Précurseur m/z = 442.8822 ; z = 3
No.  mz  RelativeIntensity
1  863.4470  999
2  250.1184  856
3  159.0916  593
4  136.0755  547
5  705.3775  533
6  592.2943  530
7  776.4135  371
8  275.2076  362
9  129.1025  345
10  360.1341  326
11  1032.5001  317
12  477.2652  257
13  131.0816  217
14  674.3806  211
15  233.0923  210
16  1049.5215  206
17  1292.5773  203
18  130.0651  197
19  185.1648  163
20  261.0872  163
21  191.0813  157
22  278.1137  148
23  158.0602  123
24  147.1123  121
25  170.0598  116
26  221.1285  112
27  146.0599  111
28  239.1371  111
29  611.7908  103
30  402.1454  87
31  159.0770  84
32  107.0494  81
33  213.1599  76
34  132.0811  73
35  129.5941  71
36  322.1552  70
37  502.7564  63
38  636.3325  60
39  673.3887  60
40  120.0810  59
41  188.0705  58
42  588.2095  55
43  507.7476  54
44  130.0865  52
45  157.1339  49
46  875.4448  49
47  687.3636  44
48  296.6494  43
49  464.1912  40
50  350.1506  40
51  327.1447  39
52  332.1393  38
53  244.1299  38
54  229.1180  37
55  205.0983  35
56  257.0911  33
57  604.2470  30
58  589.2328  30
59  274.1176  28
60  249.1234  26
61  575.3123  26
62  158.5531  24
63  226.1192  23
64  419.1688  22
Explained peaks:
129.1025	y1-H2O
129.5941	y2-NH3(2+)
130.0865	y1-NH3
131.0816	SA-CO internal
136.0755	immonium Y
147.1123	y1
159.0770	SA internal
159.0916	immonium W
229.1180	LD internal
239.1371	y4(2+)
244.1299	DK internal
250.1184	a2
261.0872	b2-NH3
274.1176	WS internal
275.2076	y2
278.1137	b2
296.6494	y5(2+)
322.1552	YW-CO internal
350.1506	YW internal
464.1912	b3
477.2652	y4
592.2943	y5
604.2470	b5-H2O
687.3636	y6-H2O
705.3775	y6
776.4135	y7
863.4470	y8
1032.5001	y9-NH3
1049.5215	y9
Interpretation: NYWSALDSDKK
Chance of being right: 99%
Also possible: n/a
Modifications: none
Matched intensity: 70%
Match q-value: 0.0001
Protein: dTDP-glucose 4,6-dehydratase 1 (rfbB, P37759)
Protein's organism: Escherichia coli
Stretches of unproven order: N1-Y2, S8-D9

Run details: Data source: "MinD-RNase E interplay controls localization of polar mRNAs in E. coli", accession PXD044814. organism=Escherichia coli. The sample: strain: chi1488 (minicell-producing); material: minicells (cell poles); extract: anti-GFP pull-down of MS2-GFP-bound RNA, on-bead tryptic digest. Proteins were proteolysed with trypsin. Instrument used: Q Exactive Plus. Processing: isotope clusters collapsed and converted to charge 1; other peaks left as measured.